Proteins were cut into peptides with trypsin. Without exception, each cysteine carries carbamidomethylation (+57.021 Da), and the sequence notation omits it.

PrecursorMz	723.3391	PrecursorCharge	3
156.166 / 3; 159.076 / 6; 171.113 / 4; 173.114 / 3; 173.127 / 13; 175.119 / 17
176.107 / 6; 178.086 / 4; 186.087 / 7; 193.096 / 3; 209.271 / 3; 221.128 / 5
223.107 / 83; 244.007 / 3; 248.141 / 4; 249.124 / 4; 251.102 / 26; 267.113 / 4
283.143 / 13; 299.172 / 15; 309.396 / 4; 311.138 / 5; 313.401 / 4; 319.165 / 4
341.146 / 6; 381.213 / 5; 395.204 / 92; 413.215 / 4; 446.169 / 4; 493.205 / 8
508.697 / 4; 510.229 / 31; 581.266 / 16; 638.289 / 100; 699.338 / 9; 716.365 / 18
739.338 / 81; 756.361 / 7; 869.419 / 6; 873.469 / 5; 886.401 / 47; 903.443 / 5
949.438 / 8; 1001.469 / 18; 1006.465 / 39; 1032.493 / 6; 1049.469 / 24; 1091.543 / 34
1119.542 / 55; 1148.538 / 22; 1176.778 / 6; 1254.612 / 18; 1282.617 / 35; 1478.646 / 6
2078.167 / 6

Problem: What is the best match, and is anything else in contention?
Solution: SYLGNREEGLYFTGAN[+0.9840]GYR
How sure: firm, 99%
Lower-ranked matches: n/a

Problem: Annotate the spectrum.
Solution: 175.119 (y_1), 395.204 (y_3), 510.229 (y_4), 581.266 (y_5), 638.289 (y_6), 739.338 (y_7), 886.401 (y_8), 1049.469 (y_9), 251.102 (b_2), 949.438 (b_8), 1006.465 (b_9), 1119.542 (b_10), 1282.617 (b_11), 493.205 (y_4-NH3), 311.138 (y_6-NH3++), 223.107 (a_2), 1091.543 (a_10), 1254.612 (a_11), 159.076 (int TG), 171.113 (int LG), 221.128 (int FT-CO), 249.124 (int FT)

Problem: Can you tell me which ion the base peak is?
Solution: Identity of m/z 638.289: y_6 - the last 6 residues (GANGYR), charge 1+.

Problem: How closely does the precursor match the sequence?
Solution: Error -0.7 ppm vs. calculated m/z 723.3396.